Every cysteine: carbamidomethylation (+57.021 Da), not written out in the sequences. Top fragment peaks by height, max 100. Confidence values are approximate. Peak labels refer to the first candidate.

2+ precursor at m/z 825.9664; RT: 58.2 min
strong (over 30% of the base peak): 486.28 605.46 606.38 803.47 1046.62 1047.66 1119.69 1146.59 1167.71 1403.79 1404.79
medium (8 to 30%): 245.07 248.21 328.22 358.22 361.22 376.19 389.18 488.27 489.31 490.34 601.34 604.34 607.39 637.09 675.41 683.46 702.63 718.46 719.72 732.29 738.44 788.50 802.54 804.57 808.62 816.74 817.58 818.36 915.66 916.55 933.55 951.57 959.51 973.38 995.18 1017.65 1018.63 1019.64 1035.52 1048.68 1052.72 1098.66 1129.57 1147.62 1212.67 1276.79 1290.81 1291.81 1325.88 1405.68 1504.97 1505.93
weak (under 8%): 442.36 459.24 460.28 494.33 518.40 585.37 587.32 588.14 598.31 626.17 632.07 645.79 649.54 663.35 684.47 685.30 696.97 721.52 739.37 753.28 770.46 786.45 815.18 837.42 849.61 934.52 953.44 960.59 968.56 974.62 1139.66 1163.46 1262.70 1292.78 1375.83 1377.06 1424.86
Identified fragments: 248.21: y2 | 361.22: y3 | 605.46: y5 | 718.46: y6 | 968.56: y8 | 683.46: b7 | 770.46: b8 | 933.55: b9 | 1046.62: b10 | 1290.81: b12 | 1403.79: b13 | 702.63: b13++ | 1504.97: b14 | 587.32: y5-H2O | 951.57: y8-NH3 | 1276.79: y12-H2O | 915.66: b9-H2O | 916.55: b9-NH3 | 1262.70: a12 | 1375.83: a13 | 606.38: y5 M+1 | 934.52: b9 M+1 | 1047.66: b10 M+1 | 1404.79: b13 M+1 | 1505.93: b14 M+1
Putative peptide: AREGVGLSYLPFITK 0.99
Monoisotopic mass: 1649.9141 Da; Matched intensity: 39%; Backbone bonds with an ion: 7 of 14; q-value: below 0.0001; Protein's organism: Cutibacterium granulosum; Stretches of unproven order: A1-L7, P11-F12

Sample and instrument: Derived from Cutibacterium granulosum DSM 20700. The digestion used trypsin. Data were collected with CID fragmentation on Orbitrap Fusion Lumos. The fragment scans are low resolution (about ±0.5 m/z).